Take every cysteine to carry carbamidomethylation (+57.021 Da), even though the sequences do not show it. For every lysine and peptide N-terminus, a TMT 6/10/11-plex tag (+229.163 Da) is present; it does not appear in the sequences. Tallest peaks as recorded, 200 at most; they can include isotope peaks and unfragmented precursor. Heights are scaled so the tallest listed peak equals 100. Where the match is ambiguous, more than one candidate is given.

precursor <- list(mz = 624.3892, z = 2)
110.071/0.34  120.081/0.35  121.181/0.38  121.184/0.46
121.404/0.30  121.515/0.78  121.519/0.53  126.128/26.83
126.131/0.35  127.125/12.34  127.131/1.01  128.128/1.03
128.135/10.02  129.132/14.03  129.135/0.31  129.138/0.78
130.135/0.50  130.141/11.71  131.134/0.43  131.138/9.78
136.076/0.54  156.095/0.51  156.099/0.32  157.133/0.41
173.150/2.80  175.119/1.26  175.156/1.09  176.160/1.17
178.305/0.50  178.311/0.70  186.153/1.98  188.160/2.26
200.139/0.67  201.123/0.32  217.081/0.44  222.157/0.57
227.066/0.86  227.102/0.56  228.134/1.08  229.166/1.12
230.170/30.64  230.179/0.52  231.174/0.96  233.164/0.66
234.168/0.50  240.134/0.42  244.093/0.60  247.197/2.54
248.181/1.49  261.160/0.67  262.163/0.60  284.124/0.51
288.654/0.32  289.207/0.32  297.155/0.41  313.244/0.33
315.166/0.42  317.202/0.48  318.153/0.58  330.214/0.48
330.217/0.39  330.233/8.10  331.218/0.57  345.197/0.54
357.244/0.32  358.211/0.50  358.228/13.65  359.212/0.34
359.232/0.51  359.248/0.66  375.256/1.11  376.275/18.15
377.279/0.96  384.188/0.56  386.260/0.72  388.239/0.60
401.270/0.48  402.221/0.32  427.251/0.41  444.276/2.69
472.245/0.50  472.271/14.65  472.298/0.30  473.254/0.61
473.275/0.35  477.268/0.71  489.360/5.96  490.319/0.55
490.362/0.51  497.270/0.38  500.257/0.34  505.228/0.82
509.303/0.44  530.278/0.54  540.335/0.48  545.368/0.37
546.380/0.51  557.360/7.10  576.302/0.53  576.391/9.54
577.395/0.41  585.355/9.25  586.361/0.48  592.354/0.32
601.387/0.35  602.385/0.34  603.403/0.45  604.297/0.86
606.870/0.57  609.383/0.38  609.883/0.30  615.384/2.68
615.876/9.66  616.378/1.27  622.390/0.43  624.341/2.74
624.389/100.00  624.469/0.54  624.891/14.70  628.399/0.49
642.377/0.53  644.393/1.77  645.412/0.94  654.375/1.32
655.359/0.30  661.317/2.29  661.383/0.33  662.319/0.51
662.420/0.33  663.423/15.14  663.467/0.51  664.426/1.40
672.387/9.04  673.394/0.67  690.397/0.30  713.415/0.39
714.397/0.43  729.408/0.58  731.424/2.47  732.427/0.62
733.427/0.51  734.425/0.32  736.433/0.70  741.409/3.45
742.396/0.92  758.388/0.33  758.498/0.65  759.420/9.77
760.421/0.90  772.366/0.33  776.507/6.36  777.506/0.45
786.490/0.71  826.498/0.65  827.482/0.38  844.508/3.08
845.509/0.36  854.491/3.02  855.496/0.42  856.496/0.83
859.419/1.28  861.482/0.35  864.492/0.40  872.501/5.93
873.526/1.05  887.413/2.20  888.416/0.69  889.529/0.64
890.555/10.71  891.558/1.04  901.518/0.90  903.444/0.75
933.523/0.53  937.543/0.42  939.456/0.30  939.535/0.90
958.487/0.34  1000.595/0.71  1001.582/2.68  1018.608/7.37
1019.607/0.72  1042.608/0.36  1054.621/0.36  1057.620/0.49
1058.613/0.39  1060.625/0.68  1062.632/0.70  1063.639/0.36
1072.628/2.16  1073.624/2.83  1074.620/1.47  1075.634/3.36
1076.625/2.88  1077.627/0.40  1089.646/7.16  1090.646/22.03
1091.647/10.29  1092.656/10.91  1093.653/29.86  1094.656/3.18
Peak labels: tag reporter = 126.128 | tag reporter = 126.131 | tag reporter = 127.125 | tag reporter = 127.131 | tag reporter = 128.128 | tag reporter = 128.135 | tag reporter = 129.132 | tag reporter = 129.135 | tag reporter = 129.138 | tag reporter = 130.135 | tag reporter = 130.141 | tag reporter = 131.134 | tag reporter = 131.138 | NL-CO internal = 200.139 | LS internal = 201.123 | NL internal = 228.134 | whole tag = 230.170 | whole tag iso1 = 231.174 | NLS-H2O internal = 297.155 | NLS internal = 315.166 | a1 = 330.233 | b1 = 358.228 | b1 iso1 = 359.232 | y1-NH3 = 359.248 | y1 = 376.275 | y1 iso1 = 377.279 | a2 = 444.276 | b2 = 472.271 | b2 iso1 = 473.275 | y2 = 489.360 | y2 iso1 = 490.362 | a3 = 557.360 | y3 = 576.391 | y3 iso1 = 577.395 | b3 = 585.355 | b3 iso1 = 586.361 | precursor-H2O^2 = 615.384 | precursor-NH3^2 = 615.876 | precursor-NH3^2 iso1 = 616.378 | precursor^2 = 624.389 | precursor^2 iso1 = 624.891 | a4 = 644.393 | y4-H2O = 645.412 | b4-H2O = 654.375 | b4-NH3 = 655.359 | y4 = 663.423 | y4 iso1 = 664.426 | b4 = 672.387 | b4 iso1 = 673.394 | a5 = 731.424 | a5 iso1 = 732.427 | a5 iso2 = 733.427 | a5 iso3 = 734.425 | b5-H2O = 741.409 | b5-NH3 = 742.396 | y5-H2O = 758.498 | b5 = 759.420 | b5 iso1 = 760.421 | y5 = 776.507 | y5 iso1 = 777.506 | a6 = 844.508 | a6 iso1 = 845.509 | b6-H2O = 854.491 | b6-H2O iso1 = 855.496 | b6 = 872.501 | y6-NH3 = 873.526 | y6 = 890.555 | y6 iso1 = 891.558
Leading candidate: QNLSSIK (confidence 99%)
Modifications: only the fixed ones
Molecular formula: C49[13C]8H100N12[15N]2O16
Precursor error: -1.0 ppm
Share of listed intensity explained: 70%
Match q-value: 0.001
Protein: Carboxypeptidase B (Cpb1, B2RS76)
Observed mass: 1246.764 Da
Stretches of unproven order: none

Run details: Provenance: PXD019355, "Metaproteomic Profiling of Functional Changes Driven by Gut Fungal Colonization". Species: Mus musculus. Sample conditions: material: jejunal tissue. The protein sample was treated with trypsin for digestion. Spectra were recorded on Orbitrap Fusion Lumos using HCD fragmentation.